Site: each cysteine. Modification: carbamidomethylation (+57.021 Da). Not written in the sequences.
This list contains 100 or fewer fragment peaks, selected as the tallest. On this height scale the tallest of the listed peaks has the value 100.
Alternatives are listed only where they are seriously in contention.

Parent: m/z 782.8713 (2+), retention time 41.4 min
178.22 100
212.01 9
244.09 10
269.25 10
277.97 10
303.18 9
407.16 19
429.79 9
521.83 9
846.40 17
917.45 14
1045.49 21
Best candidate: NEYLQADEANK(gg)R 0.90
PTMs: a diglycine remnant of ubiquitin on K11; Elemental formula: C64H101N21O25; Theoretical neutral mass: 1563.7277 Da; Precursor error: +0.2 ppm; Bond coverage: 5 of 11; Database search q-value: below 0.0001; Protein: E3 ubiquitin-protein ligase RNF14 (RNF14, Q9UBS8); Organism: Homo sapiens; Measured neutral mass: 1563.728 Da; Residues whose order the peaks leave open: N1-E2, D7-R12
Labelled peaks: b2 at 244.09, b3 at 407.16, y6 at 846.40, y7 at 917.45, y8 at 1045.49

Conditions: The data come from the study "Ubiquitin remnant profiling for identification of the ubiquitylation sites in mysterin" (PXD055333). The sample originates from Homo sapiens. Sample conditions: strain: HEK293T; material: cells; genotype: mysterin RING finger mutant (H4014N) overexpression; extract: K-ε-GG ubiquitin remnant peptide enrichment. Protease: trypsin. Note that the data were acquired on Orbitrap Fusion Lumos with HCD fragmentation.